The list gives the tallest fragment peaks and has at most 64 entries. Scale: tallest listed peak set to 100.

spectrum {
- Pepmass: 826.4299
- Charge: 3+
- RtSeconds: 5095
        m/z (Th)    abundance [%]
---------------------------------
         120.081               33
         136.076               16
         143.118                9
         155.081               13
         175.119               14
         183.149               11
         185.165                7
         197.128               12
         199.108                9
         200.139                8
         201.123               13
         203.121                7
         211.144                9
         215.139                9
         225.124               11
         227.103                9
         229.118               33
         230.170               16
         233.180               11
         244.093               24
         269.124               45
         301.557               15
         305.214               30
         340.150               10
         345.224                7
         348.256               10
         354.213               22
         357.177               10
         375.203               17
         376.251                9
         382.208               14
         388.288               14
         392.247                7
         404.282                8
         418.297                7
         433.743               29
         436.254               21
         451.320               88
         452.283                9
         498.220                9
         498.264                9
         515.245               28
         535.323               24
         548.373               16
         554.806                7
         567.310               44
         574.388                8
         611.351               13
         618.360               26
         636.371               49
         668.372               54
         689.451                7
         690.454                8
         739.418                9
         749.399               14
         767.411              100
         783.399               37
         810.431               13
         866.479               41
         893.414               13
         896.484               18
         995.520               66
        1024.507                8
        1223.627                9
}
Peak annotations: {"451.320": "y1 +K(tmtpro)", "611.351": "y2 +C(cam)", "668.372": "y3 +G", "783.399": "y4 +D", "896.484": "y5 +I", "436.254": "b1 +(tmtpro)-M", "535.323": "b2 +V", "636.371": "b3 +T", "767.411": "b4 +M", "866.479": "b5 +V", "995.520": "b6 +E", "1223.627": "b8 +ID", "618.360": "b3-H2O", "749.399": "b4-H2O", "739.418": "a4", "201.123": "internal-VT", "229.118": "internal-VE", "244.093": "internal-DQ", "357.177": "internal-IDQ", "305.214": "cleaved tag"}
Candidate peptides:
1. (tmtpro)-MVTMVEIDQMVIDGC(cam)K(tmtpro) (confidence 99%)
Mods: a TMTpro tag on the N-terminus, carbamidomethylation on C15 and a TMTpro tag on K16
Molecular formula: C93[13C]14H183N21[15N]4O32S4
Calculated mass: 2476.2695 Da
Intensity explained: 53%
Cleavages seen: 12 of 15

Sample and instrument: Sample organism: Rattus norvegicus. Proteolytic enzyme: trypsin. Measured on Orbitrap Fusion (HCD).